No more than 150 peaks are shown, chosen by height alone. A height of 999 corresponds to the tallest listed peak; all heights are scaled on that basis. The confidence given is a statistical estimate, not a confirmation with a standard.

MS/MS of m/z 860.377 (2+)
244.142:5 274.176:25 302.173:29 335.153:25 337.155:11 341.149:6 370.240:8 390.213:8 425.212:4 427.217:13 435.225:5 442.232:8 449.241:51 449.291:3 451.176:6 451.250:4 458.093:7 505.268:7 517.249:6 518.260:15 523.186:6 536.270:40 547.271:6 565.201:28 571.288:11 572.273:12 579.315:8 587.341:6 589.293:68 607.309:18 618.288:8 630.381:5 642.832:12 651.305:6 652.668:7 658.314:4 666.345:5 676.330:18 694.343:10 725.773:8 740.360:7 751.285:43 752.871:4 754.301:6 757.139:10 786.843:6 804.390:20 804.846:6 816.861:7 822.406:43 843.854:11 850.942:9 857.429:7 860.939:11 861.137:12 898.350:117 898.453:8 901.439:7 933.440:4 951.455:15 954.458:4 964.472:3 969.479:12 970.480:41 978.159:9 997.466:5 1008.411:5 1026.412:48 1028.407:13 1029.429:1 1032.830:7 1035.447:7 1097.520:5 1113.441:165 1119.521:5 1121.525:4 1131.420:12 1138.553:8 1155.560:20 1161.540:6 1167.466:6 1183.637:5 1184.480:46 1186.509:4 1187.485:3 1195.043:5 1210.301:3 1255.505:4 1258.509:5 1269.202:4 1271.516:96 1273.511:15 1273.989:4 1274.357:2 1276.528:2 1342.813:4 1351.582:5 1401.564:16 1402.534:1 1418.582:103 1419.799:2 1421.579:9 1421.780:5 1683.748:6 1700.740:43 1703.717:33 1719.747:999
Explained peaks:
335.153: y2
565.201: y4
751.285: y5
898.350: y6
1026.412: y7
1113.441: y8
1184.480: y9
1271.516: y10
1418.582: y11
816.861: y12++
302.173: b2
449.241: b3
536.270: b4
607.309: b5
694.343: b6
822.406: b7
969.479: b8
1155.560: b9
1008.411: y7-H2O
1167.466: y9-NH3
1401.564: y11-NH3
518.260: b4-H2O
589.293: b5-H2O
676.330: b6-H2O
804.390: b7-H2O
951.455: b8-H2O
274.176: a2
579.315: a5
666.345: a6
1719.747: parent
Candidate peptides:
1) SK[+86.0368]FSASQFWDDC[+57.0215]R, 0.90
Monoisotopic mass: 1718.7359 Da
Protein: Long-chain fatty acid transport protein 2 (Slc27a2, O35488)
Species: Mus musculus
Residues the ladder does not order: C12-R13

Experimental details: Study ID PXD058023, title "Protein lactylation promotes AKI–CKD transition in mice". Sample organism: Mus musculus. The sample: material: kidney. The protease here was trypsin. Mass spectrometer used: timsTOF Pro. Fragment peaks have been charge-reduced to 1+ wherever their charge could be determined.